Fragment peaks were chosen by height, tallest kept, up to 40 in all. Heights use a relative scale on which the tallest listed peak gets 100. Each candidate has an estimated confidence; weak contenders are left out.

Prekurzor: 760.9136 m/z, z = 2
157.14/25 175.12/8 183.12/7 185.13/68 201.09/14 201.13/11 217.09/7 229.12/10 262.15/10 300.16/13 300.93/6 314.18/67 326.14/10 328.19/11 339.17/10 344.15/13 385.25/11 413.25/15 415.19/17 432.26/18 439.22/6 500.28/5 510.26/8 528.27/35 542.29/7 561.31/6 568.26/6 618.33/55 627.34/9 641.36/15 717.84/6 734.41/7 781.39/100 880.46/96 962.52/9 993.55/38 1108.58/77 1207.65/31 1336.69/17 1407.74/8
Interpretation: IAEVDIVYGEGISR
How sure: very strong, 99%
PTMs: none; Matched intensity: 92%; Bonds covered: 12 of 13; Protein's organism: Brochothrix thermosphacta; Neutral mass: 1519.813 Da; Order not fixed by the main ion series: G11-I12
Ion assignments:
  175.12 y1
  262.15 y2
  432.26 y4
  561.31 y5
  618.33 y6
  781.39 y7
  880.46 y8
  993.55 y9
  1108.58 y10
  1207.65 y11
  1336.69 y12
  1407.74 y13
  185.13 b2
  314.18 b3
  413.25 b4
  528.27 b5
  641.36 b6
  510.26 b5-H2O
  157.14 a2
  385.25 a4
  500.28 a5
  183.12 internal IS-H2O
  201.09 internal AE
  201.13 internal IS
  229.12 internal EV
  300.16 internal AEV
  326.14 internal EVD-H2O
  328.19 internal VDI
  344.15 internal EVD
  415.19 internal AEVD

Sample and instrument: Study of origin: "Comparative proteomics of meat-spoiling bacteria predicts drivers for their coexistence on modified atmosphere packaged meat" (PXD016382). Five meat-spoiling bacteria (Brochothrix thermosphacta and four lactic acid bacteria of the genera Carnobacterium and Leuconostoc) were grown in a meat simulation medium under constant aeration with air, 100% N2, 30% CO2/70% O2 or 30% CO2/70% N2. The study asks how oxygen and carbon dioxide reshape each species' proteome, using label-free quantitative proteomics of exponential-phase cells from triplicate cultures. Sample conditions: material: bacterial cells; medium: meat simulation medium; time: exponential growth phase. Digest: trypsin. Precursors were fragmented using HCD; instrument: Q Exactive HF-X.